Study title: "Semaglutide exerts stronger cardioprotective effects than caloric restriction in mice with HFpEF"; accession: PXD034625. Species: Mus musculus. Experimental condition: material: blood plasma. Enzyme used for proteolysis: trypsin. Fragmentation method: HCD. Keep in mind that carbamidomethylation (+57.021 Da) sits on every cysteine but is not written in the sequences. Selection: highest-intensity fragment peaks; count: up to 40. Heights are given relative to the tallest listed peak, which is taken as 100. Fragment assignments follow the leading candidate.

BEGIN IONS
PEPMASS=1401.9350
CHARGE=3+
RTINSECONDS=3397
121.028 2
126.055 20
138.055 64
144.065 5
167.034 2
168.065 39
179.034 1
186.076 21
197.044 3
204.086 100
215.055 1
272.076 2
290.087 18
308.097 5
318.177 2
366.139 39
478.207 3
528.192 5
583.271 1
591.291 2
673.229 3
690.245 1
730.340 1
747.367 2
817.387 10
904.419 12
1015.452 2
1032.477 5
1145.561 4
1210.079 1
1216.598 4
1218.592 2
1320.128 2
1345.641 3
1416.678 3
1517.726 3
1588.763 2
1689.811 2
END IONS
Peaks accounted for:
HexNAc fragment	138.055
HexNAc fragment	144.065
HexNAc-2H2O	168.065
HexNAc-H2O	186.076
HexNAc	204.086
NeuGc-H2O	290.087
NeuGc	308.097
y3	318.177
HexHexNAc	366.139
y4	478.207
Hex2HexNAc	528.192
b6-NH3	583.271
y5	591.291
b7-NH3	730.340
b7	747.367
y7	817.387
y8	904.419
y9-NH3	1015.452
y9	1032.477
y10	1145.561
y11	1216.598
Y0^2+	1218.592
Y1^2+	1320.128
y12	1345.641
y13	1416.678
y14	1517.726
y15	1588.763
y16	1689.811
First choice: SLGEVN(HexNAc4Hex4NeuGc1)FTATAEALQSPELCGNK (confidence 90%)
Calculated monoisotopic mass: 4202.7830 Da; Precursor error: +0.0 ppm; Matched intensity: 91%; Bond coverage: 13 of 22; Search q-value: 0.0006; Species: Mus musculus; Residues whose order the peaks leave open: S1-F7, P17-E18, G21-K23